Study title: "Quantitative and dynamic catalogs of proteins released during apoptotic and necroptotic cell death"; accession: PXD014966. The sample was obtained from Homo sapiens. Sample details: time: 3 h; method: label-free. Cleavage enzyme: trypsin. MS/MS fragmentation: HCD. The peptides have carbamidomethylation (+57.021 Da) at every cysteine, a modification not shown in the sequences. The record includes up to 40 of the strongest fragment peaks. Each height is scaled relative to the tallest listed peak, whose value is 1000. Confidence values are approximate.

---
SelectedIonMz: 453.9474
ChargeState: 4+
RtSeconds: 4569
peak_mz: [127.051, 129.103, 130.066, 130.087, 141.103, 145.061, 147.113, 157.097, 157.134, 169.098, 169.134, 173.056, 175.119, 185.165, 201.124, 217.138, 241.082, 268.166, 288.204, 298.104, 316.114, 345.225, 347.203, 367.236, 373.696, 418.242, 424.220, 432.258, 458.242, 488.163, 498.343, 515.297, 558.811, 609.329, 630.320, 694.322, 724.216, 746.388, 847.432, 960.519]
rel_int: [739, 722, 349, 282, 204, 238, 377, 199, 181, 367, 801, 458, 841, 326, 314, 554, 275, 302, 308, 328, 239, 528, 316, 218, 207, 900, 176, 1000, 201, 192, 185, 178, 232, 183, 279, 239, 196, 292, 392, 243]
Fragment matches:
  175.119 y1
  288.204 y2
  345.225 y3
  432.258 y4
  173.056 b2
  488.163 b5
  515.297 y5-CH4SO
  145.061 a2
  268.166 int VPA
  298.104 int EEG-H2O
  316.114 int EEG
  367.236 int VPAV
Peptide: GDEEGVPAVVIDM[Oxidation]SGLR with an iron(III) ion in place of three protons (+52.911 Da) (unlocalised) [weak, 40%]; or other [weak, 60%]